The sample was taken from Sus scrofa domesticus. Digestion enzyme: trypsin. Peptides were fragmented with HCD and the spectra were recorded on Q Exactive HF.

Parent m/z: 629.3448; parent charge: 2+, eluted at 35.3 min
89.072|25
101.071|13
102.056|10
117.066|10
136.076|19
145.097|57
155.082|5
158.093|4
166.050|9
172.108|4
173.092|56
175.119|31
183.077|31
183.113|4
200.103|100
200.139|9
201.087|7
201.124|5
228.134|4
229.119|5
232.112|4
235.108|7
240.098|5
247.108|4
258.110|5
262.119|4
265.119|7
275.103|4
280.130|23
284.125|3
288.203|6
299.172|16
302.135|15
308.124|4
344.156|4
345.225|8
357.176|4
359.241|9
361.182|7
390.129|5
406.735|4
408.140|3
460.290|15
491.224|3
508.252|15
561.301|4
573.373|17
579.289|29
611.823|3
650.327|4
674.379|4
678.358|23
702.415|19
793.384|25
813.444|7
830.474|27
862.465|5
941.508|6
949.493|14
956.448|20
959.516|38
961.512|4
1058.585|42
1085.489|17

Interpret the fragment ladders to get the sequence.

Neutral mass 1256.675 Da (precursor m/z 629.3448, 2+).

y ladder as read from the C-terminus, with water plus a proton (19.018) as the base:
y1 175.119: +156.101 = R
y2 288.203: +113.084 = L/I
y3 359.241: +71.038 = A
y4 460.290: +101.049 = T
y5 573.373: +113.083 = L/I
y6 702.415: +129.042 = E
y7 830.474: +128.059 = Q
y8 959.516: +129.042 = E
y9 1058.585: +99.069 = V
Step from the last y ion to MH+: 199.10 = a gap, perhaps A + Q

b-ion ladder, read starting at the N-terminus, from a single proton (1.007):
b2 200.103: +199.096 = a gap, perhaps A + Q
b3 299.172: +99.069 = V

These singly charged ions give only part of the sequence: <gap 199.096>VEQELTALR. Read L as L or I.

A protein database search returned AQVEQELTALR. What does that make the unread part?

AQ accounts for the 199.096 gap (calc. 199.096).
Whole peptide: calculated 1256.672 Da, measured 1256.675.

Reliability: almost certain, 99%
Fragment annotation: imm Q 101.071, imm E 102.056, y(1)-NH3 158.093, a(2) 172.108, y(1) 175.119, b(2)-NH3 183.077, b(2) 200.103, internal QV-CO 200.139, internal VE-CO 201.124, internal QV 228.134, internal VE 229.119, internal EQ-H2O 240.098, internal EQ 258.110, y(2) 288.203, b(3) 299.172, internal QVE 357.176, y(3) 359.241, y(7)-H2O++ 406.735, y(4) 460.290, y(5) 573.373, y(6) 702.415, y(7)-NH3 813.444, y(7) 830.474, y(8)-H2O 941.508, y(8) 959.516, y(9) 1058.585
Likely also present: TAEYDVAFGER, charge 2, m/z 629.29; its peaks: b(2) 173.092, b(3) 302.135, y(3) 361.182, y(4) 508.252, y(5) 579.289, y(6) 678.358, y(7) 793.384, y(8) 956.448, y(9) 1085.489